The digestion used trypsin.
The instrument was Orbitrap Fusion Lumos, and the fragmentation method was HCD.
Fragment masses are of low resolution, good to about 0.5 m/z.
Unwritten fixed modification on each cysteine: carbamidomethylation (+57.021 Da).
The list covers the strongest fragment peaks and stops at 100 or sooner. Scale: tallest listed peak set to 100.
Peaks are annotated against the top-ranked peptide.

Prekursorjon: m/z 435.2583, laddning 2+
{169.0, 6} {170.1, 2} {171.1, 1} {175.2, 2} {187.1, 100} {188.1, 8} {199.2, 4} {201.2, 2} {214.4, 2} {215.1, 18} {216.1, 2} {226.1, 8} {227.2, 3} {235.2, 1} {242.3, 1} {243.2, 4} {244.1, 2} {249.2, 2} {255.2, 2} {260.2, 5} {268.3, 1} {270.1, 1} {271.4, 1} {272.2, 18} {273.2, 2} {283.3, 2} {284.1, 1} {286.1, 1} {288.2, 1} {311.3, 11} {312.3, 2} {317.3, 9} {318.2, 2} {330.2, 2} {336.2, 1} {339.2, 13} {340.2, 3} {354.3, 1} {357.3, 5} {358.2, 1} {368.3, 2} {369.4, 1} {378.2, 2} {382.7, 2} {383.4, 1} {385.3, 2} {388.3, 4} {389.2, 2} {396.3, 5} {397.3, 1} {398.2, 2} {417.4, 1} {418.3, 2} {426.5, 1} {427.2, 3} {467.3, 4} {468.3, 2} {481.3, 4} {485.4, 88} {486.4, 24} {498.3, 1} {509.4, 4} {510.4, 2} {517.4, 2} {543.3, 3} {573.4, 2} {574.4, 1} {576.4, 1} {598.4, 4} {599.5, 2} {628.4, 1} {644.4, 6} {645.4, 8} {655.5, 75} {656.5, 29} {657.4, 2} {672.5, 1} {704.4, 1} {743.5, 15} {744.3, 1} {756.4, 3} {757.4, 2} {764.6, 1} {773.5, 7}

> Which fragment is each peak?
- 260.2: y2
- 317.3: y3
- 388.3: y4
- 485.4: y5
- 598.4: y6
- 655.5: y7
- 215.1: b2
- 272.2: b3
- 467.3: y5-H2O
- 187.1: a2
- 357.3: a4
- 486.4: y5 13C
- 656.5: y7 13C

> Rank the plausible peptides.
1. DVGIPAGLK (99%)

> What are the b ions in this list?
b2 and b3.

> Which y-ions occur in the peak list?
y2, y3, y4, y5, y6 and y7.